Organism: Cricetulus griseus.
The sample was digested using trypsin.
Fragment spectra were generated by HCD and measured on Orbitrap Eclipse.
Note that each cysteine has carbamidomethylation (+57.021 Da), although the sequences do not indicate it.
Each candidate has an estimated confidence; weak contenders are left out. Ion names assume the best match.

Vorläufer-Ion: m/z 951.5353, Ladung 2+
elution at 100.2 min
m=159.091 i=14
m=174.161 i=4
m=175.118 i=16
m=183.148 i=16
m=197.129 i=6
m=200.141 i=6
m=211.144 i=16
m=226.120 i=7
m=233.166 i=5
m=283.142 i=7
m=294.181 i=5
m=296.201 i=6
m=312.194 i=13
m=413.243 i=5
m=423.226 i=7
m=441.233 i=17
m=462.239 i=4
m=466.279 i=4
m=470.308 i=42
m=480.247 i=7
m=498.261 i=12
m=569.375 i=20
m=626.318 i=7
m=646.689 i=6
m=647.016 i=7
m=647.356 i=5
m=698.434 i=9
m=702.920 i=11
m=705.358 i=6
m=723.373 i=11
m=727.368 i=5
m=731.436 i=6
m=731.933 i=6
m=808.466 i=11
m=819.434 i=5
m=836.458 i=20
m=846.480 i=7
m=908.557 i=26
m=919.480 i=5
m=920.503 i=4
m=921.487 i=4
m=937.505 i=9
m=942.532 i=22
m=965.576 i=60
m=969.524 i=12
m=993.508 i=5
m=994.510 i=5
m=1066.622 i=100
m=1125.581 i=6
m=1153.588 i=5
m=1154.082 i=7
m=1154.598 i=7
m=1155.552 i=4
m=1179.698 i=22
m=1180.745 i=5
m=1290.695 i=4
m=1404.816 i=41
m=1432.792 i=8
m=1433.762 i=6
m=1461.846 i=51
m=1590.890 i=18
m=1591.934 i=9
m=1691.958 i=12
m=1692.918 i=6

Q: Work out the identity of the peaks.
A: 175.118 = y1; 470.308 = y4; 569.375 = y5; 908.557 = y8; 965.576 = y9; 1066.622 = y10; 1179.698 = y11; 1404.816 = y13; 702.920 = y13^2+; 1461.846 = y14; 731.436 = y14^2+; 1590.890 = y15; 1691.958 = y16; 846.480 = y16^2+; 211.144 = b2; 312.194 = b3; 441.233 = b4; 498.261 = b5; 723.373 = b7; 836.458 = b8; 937.505 = b9; 994.510 = b10; 1432.792 = b14; 294.181 = b3-H2O; 423.226 = b4-H2O; 480.247 = b5-H2O; 705.358 = b7-H2O; 819.434 = b8-NH3; 919.480 = b9-H2O; 183.148 = a2; 413.243 = a4; 942.532 = precursor-H2O^2+; 197.129 = int(VP); 226.120 = int(PQ); 283.142 = int(GPQ); 731.933 = y14^2+ 13C

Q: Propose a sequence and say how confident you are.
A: PLTEGPQITGPIEVPVVR
Match probability: 99%
Next best: none

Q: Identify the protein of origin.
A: Cysteine-rich protein 1 (H671_5g13726, A0A061I022), residues 84 to 101 (shared; other genes: 2).

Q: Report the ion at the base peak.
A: m/z 1066.622 is identified as y10, representing the last 10 residues (TGPIEVPVVR), charge 1+.

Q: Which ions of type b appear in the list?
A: b2, b3, b4, b5, b7, b8, b9, b10 and b14.

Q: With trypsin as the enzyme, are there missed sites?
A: The peptide contains none.